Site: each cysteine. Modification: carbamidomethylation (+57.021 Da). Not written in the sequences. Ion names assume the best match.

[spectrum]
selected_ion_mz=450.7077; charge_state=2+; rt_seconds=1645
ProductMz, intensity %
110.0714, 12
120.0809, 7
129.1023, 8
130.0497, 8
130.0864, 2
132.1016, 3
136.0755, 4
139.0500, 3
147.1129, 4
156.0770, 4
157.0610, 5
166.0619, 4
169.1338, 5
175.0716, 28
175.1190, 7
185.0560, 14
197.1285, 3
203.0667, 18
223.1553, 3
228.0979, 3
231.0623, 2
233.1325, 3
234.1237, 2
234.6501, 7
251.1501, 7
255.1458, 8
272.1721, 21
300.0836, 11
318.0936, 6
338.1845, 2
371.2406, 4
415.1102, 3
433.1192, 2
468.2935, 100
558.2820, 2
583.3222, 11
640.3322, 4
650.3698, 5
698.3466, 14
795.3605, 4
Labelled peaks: 175.1190 (y1) | 272.1721 (y2) | 371.2406 (y3) | 468.2935 (y4) | 234.6501 (y4 2+) | 583.3222 (y5) | 698.3466 (y6) | 203.0667 (b2) | 318.0936 (b3) | 433.1192 (b4) | 255.1458 (y2-NH3) | 185.0560 (b2-H2O) | 300.0836 (b3-H2O) | 415.1102 (b4-H2O) | 175.0716 (a2) | 169.1338 (internal-PV-CO) | 197.1285 (internal-PV) | 231.0623 (internal-DD)
Candidate: DSDDPVPR
Est. probability: 99%
Share of listed intensity explained: 73%
Cleavages seen: 6 of 7
Protein: Glyoxylate reductase/hydroxypyruvate reductase (grhprb, F1QYH7)
Taxon: Danio rerio
Precursor neutral mass: 899.401 Da
Cleavage: one end was not made by the enzyme

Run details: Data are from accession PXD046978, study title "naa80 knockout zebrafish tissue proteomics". The sample derives from Danio rerio. Recorded for this sample: material: gut; genotype: wild type. Proteins were subjected to digestion with trypsin. Instrument: Orbitrap Exploris 480 (fragmentation by HCD).